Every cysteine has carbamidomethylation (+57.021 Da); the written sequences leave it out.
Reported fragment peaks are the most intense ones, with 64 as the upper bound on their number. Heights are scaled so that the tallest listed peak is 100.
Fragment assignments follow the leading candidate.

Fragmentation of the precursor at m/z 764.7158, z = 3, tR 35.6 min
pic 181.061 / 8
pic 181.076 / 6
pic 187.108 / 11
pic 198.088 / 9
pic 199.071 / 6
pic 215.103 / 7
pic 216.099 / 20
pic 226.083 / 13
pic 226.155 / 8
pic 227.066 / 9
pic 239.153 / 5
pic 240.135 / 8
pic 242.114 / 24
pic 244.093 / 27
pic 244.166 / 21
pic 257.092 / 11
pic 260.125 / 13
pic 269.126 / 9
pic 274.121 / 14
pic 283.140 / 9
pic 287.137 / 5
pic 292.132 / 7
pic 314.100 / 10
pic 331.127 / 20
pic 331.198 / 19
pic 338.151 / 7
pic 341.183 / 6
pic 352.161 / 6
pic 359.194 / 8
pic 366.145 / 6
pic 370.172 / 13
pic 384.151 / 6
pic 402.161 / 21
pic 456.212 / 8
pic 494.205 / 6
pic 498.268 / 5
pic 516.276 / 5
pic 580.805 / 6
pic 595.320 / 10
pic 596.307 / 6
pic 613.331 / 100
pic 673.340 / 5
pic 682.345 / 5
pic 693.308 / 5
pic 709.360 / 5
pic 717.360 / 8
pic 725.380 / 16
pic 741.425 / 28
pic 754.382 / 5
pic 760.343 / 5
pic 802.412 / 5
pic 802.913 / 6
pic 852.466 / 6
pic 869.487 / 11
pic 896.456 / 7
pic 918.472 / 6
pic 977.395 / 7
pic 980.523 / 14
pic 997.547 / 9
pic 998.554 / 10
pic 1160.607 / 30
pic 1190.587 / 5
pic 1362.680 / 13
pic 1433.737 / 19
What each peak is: int VS 187.108, int SQ-H2O 198.088, int DV 215.103, int SQ 216.099, y2-H2O 226.155, int STA-H2O 242.114, int QD 244.093, y2 244.166, int STA 260.125, b3-H2O 269.126, int AW[+15.9949] 274.121, int PGQ 283.140, b3 287.137, int YQ 292.132, int SQD 331.127, y3 331.198, int W[+15.9949]Y-CO 338.151, int VSTA 359.194, int W[+15.9949]Y 366.145, int PGQS 370.172, b4-H2O 384.151, b4 402.161, int W[+15.9949]YQ 494.205, y5-H2O 498.268, y5 516.276, y10++ 580.805, y6-H2O 595.320, y6-NH3 596.307, y6 613.331, y11-NH3++ 673.340, y12++ 717.360, y7 741.425, b8 760.343, y14++ 802.412, y14++ 13C 802.913, y8-NH3 852.466, y8 869.487, y16++ 896.456, y9-NH3 980.523, y9 997.547, y9 13C 998.554, y10 1160.607, y11 1362.680, y12 1433.737
Rank 1: ASQDVSTAVAW[+15.9949]YQQKPGQSPK
Posterior probability: 90%
Precursor error: +3.2 ppm
Share of listed intensity explained: 80%
Neutral mass: 2291.126 Da
Order not fixed by the main ion series: A1-Q3, S6-T7, G17-Q18, P20-K21

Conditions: The protein sample was treated with trypsin for digestion. Mass spectrometer Q Exactive, fragmentation HCD.